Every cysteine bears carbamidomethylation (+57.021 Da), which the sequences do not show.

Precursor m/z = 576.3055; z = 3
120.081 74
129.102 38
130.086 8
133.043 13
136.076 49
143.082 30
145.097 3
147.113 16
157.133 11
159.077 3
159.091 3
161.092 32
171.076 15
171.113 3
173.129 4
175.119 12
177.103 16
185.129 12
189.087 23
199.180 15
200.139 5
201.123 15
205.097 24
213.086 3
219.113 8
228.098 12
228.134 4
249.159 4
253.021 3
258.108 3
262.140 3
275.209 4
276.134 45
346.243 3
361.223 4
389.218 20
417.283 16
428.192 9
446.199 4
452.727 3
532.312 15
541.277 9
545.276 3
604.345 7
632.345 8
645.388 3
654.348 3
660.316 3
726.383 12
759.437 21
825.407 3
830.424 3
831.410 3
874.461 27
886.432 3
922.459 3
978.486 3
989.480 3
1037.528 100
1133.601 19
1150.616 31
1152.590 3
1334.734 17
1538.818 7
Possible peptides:
1) STGFALIYDNLDAAKK: 99%
Elemental formula: C78H123N19O25
Theoretical neutral mass: 1725.8938 Da
Mass error: +0.5 ppm
Matched intensity: 82%
Backbone bonds with an ion: 13 of 15
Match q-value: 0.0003
Order not shown by the fragments: S1-T2, G3-F4
Labelled peaks:
- imm F, 120.081
- y1-H2O, 129.102
- y1-NH3, 130.086
- imm Y, 136.076
- AA internal, 143.082
- y1, 147.113
- AL-CO internal, 157.133
- TG internal, 159.077
- a2, 161.092
- b2-H2O, 171.076
- GF-CO internal, 177.103
- AL internal, 185.129
- b2, 189.087
- AK internal, 200.139
- GF internal, 205.097
- FA internal, 219.113
- b3-H2O, 228.098
- NL internal, 228.134
- DAA internal, 258.108
- y2, 275.209
- GFA internal, 276.134
- y3, 346.243
- GFAL internal, 389.218
- y4, 417.283
- b5-H2O, 446.199
- y5, 532.312
- y11++, 632.345
- y6, 645.388
- y7, 759.437
- y8, 874.461
- y9, 1037.528
- y10-NH3, 1133.601
- y10, 1150.616
- y12, 1334.734
- y14, 1538.818

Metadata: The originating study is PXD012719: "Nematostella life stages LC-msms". The analysed material came from Nematostella vectensis. Protein cleavage by trypsin. Instrument of acquisition: Q Exactive. Multiply charged fragments may be listed at their singly charged m/z, since the data were charge-deconvoluted.